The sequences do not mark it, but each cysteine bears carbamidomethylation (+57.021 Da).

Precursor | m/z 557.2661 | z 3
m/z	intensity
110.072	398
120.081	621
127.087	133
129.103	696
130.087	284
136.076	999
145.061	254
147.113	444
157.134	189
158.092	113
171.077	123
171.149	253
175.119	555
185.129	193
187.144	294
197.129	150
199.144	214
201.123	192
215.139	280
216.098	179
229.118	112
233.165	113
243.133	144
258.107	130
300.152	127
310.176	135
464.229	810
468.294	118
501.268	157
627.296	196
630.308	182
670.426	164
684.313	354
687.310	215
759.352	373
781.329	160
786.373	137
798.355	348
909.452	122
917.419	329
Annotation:
  175.119 y1+
  464.229 y4+
  627.296 y5+
  684.313 y6+
  798.355 y7+
  501.268 b5+
  630.308 b6+
  759.352 b7+
  158.092 y1-NH3+
  781.329 y7-NH3+
  136.076 imm Y
Plausible peptides:
1) KGDSLEELNGYGTMR - firm
Formula: C69H112N20O26S; Calculated mass: 1668.7777 Da; Mass error: -0.8 ppm; Share of listed intensity explained: 39%; Neutral mass: 1668.776 Da

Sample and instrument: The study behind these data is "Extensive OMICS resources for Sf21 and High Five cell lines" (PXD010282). Species in the dataset: Spodoptera frugiperda and Trichoplusia ni. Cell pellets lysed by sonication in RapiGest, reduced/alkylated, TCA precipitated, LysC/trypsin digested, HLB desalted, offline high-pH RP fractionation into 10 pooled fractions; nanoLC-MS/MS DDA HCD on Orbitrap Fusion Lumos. Digestion enzyme: trypsin. Fragment peaks have been charge-reduced to 1+ wherever their charge could be determined.